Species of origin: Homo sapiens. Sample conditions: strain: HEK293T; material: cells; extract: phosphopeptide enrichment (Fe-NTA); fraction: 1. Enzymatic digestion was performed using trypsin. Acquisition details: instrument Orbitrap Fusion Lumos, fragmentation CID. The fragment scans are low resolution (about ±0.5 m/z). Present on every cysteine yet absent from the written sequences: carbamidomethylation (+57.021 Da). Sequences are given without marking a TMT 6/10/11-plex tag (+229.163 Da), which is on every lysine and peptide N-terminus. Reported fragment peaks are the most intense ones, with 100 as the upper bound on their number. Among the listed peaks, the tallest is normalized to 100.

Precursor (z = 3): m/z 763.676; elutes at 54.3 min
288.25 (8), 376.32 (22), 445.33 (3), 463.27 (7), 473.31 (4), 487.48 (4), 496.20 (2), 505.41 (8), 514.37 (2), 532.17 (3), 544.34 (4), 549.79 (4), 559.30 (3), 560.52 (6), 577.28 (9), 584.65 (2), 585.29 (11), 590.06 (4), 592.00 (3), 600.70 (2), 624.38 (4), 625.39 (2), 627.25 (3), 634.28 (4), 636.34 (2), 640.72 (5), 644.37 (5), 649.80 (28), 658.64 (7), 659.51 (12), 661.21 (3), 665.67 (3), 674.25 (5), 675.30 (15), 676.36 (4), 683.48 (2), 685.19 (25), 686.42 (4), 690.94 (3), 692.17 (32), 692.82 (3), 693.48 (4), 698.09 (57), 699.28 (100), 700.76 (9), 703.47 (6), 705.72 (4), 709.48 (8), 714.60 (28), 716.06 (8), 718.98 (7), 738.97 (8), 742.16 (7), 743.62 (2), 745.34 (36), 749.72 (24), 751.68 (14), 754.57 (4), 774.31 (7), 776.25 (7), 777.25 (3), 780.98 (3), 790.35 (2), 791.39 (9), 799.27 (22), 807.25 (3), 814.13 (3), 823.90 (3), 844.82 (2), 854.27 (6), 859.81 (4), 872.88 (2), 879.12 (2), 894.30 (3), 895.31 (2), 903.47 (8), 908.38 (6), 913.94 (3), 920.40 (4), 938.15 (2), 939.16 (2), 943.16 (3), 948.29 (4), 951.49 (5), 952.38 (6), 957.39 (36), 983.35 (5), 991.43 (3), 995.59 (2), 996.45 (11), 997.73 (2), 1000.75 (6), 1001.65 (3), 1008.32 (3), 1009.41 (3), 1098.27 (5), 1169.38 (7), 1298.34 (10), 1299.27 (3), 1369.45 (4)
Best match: EQS(ph)AEEDAEAEVDNSK, 99%
Mods: phosphorylation on S3; Calculated mass: 2288.0099 Da; Intensity explained: 37%; Cleavages seen: 11 of 15; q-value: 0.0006; Measured neutral mass: 2288.006 Da; Residues the ladder does not order: E1-E5
Fragment matches:
957.39 b15++
692.17 y4
649.80 b9++
685.19 b10++
749.72 b11++
799.27 b12++
376.32 y1
675.30 y4-NH3
585.29 b8++
1298.34 b9
700.76 b11-H3PO4++
791.39 y5
577.28 y3
903.47 y6-NH3
463.27 y2
1169.38 b8
854.27 b5
1098.27 b7
983.35 b6
1369.45 b10
920.40 y6
676.36 y4-NH3 isotope
559.30 y3-H2O
627.25 b4-H3PO4
991.43 y7
1299.27 b9 isotope